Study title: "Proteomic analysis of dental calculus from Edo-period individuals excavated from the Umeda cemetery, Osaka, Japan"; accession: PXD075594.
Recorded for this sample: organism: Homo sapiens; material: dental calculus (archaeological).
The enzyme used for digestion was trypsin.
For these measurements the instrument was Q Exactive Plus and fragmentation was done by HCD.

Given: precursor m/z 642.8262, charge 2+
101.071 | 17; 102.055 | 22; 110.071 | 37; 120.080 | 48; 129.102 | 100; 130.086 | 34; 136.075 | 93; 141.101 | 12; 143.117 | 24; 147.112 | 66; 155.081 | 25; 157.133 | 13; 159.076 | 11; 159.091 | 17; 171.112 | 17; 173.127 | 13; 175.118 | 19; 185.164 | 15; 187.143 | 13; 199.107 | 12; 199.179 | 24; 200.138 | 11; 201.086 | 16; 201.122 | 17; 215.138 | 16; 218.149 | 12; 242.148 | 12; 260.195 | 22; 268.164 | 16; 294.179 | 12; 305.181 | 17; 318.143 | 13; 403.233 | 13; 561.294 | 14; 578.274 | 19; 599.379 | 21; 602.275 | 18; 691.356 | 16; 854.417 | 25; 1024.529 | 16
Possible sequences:
1. YPGLYLTGDSAK (prob. 99%)
Modified residues: none; Calculated mass: 1283.6398 Da; Matched intensity: 50%; Cleavages seen: 9 of 11; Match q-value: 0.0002; Neutral mass: 1283.638 Da; Stretches of unproven order: T7-D9
Explained peaks:
mz,ion
147.11,y1
218.15,y2
305.18,y3
578.27,y6
691.36,y7
854.42,y8
1024.53,y10
561.29,y11++
318.14,b3
129.10,y1-H2O
130.09,y1-NH3
200.14,y2-H2O
201.12,y2-NH3
268.16,int(PGL)
136.08,imm Y